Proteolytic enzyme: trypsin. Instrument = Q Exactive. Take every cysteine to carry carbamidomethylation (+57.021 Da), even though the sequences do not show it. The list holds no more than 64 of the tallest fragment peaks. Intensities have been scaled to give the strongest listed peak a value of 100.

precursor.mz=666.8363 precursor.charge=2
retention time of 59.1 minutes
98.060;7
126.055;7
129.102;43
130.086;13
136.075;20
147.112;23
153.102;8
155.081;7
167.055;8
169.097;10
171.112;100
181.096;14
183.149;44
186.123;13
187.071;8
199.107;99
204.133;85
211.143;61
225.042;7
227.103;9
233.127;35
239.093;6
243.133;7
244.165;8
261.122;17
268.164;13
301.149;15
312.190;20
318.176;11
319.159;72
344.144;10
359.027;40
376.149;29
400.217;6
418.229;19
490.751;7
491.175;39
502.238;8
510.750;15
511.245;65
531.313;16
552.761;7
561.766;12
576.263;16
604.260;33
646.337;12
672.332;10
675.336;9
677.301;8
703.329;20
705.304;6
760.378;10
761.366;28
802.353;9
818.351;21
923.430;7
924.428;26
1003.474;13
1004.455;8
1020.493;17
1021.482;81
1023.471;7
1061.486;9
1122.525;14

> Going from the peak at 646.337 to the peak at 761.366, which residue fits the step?
The peaks are 115.029 apart, matching aspartate (D) with residue mass 115.027.

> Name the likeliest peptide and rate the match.
IPTPYDDLVN[+0.9840]GK - 99%

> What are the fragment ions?
147.112	y(1)
204.133	y(2)
319.159	y(3)
418.229	y(4)
531.313	y(5)
646.337	y(6)
761.366	y(7)
924.428	y(8)
1021.482	y(9)
511.245	y(9)++
1122.525	y(10)
561.766	y(10)++
211.143	b(2)
312.190	b(3)
802.353	b(7)
129.102	y(1)-H2O
130.086	y(1)-NH3
186.123	y(2)-H2O
301.149	y(3)-H2O
400.217	y(4)-H2O
1003.474	y(9)-H2O
1004.455	y(9)-NH3
502.238	y(9)-H2O++
552.761	y(10)-H2O++
183.149	a(2)
171.112	int PT-CO
181.096	int PT-H2O
199.107	int PT
233.127	int PY-CO
261.122	int PY
344.144	int DDL
376.149	int PYD
491.175	int PYDD
604.260	int PYDDL
703.329	int PYDDLV
136.075	imm(Y)